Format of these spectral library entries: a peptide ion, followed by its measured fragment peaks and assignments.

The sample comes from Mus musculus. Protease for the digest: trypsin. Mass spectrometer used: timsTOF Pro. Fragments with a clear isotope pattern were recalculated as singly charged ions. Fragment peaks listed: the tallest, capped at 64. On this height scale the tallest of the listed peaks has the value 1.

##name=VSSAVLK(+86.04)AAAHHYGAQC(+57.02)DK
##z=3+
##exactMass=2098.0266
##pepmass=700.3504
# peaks
• [841.351, 0.013] = y7
• [1082.382, 0.015]
• [1186.503, 0.010] = y10
• [1257.546, 0.018] = y11
• [1328.589, 0.038] = y12
• [1542.714, 0.044] = y13
• [1655.798, 0.088] = y14
• [1754.866, 0.053] = y15
• [1825.905, 0.023] = y16
• [1894.930, 0.024] = y17-H2O
• [1912.936, 0.139] = y17
• [1999.968, 0.114] = y18
• [2063.021, 0.020]
• [2081.022, 0.027]
• [2099.039, 1.000] = p
Certainty: 90%

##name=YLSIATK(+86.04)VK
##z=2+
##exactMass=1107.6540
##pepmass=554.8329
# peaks
• [246.182, 0.027] = y2
• [250.165, 0.022]
• [277.151, 0.029] = b2
• [338.178, 0.028]
• [346.182, 0.028] = b3-H2O
• [369.205, 0.042]
• [371.197, 0.021]
• [394.181, 0.020]
• [397.208, 0.028]
• [407.229, 0.037]
• [432.266, 0.031]
• [455.301, 0.027]
• [459.272, 0.031]
• [473.299, 0.026] = y8++
• [487.774, 0.063]
• [497.726, 0.015]
• [499.250, 0.045]
• [501.247, 0.034]
• [513.310, 0.030]
• [546.333, 0.036]
• [548.300, 0.025] = b5
• [557.035, 0.016]
• [561.356, 0.023] = y4
• [562.365, 0.032]
• [593.303, 0.022]
• [614.380, 0.030] = y5-H2O
• [622.380, 0.019]
• [624.313, 0.025]
• [632.397, 0.317] = y5
• [637.308, 0.023]
• [644.313, 0.035]
• [649.366, 0.038] = b6
• [659.309, 0.020]
• [668.397, 0.022]
• [677.412, 0.039]
• [715.369, 0.031]
• [720.340, 0.023]
• [745.478, 0.207] = y6
• [746.528, 0.039]
• [796.379, 0.015]
• [797.366, 0.012]
• [799.438, 0.021]
• [814.513, 0.015] = y7-H2O
• [832.511, 1.000] = y7
• [864.499, 0.016]
• [868.483, 0.011]
• [921.520, 0.019]
• [922.472, 0.028]
• [928.589, 0.014] = y8-NH3
• [937.390, 0.012]
• [945.599, 0.110] = y8
• [994.437, 0.026]
• [997.455, 0.017]
• [1089.608, 0.027]
• [1109.566, 0.091]
Certainty: 85%

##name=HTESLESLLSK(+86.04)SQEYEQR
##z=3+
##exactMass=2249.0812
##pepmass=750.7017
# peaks
• [303.178, 0.028] = y2
• [359.205, 0.072]
• [432.219, 0.079] = y3
• [449.719, 0.031]
• [471.218, 0.030]
• [516.256, 0.023]
• [527.262, 0.033]
• [540.271, 0.021] = b10-H2O++
• [595.284, 0.161] = y4
• [638.330, 0.021]
• [667.348, 0.022]
• [669.333, 0.047]
• [697.317, 0.045] = b6
• [699.369, 0.024]
• [724.326, 0.155] = y5
• [765.898, 0.024]
• [766.315, 0.020]
• [769.363, 0.021]
• [777.409, 0.025] = y12++
• [791.384, 0.040]
• [852.387, 0.165] = y6
• [879.432, 0.052] = b8-H2O
• [897.430, 0.049] = b8
• [910.440, 0.046]
• [939.415, 0.216] = y7
• [941.440, 0.046]
• [946.451, 0.030]
• [974.463, 0.056] = b16++
• [976.470, 0.029]
• [998.514, 0.029]
• [1010.520, 0.338] = b9
• [1038.507, 0.025] = b17++
• [1038.991, 0.040]
• [1053.523, 0.034]
• [1085.553, 0.036]
• [1097.555, 0.100] = b10
• [1099.544, 0.032]
• [1114.575, 0.031]
• [1153.546, 0.054] = y8
• [1153.557, 0.042]
• [1166.560, 0.033]
• [1198.579, 0.039]
• [1198.589, 0.026]
• [1240.584, 0.115] = y9
• [1242.594, 0.024]
• [1253.593, 0.042]
• [1293.672, 0.181] = b11-H2O
• [1311.674, 0.072] = b11
• [1353.658, 0.026] = y10
• [1398.708, 0.132] = b12
• [1503.040, 0.158]
• [1508.763, 0.067] = b13-H2O
• [1526.793, 0.053] = b13
• [1655.818, 0.213] = b14
• [1744.837, 0.057]
• [1820.894, 0.037]
• [1875.872, 0.032]
• [1949.937, 0.033]
• [2232.085, 0.265]
• [2234.083, 0.225]
• [2250.091, 1.000] = p
• [2254.018, 0.075]
• [2256.129, 0.048]
• [2264.039, 0.039]
Certainty: 90%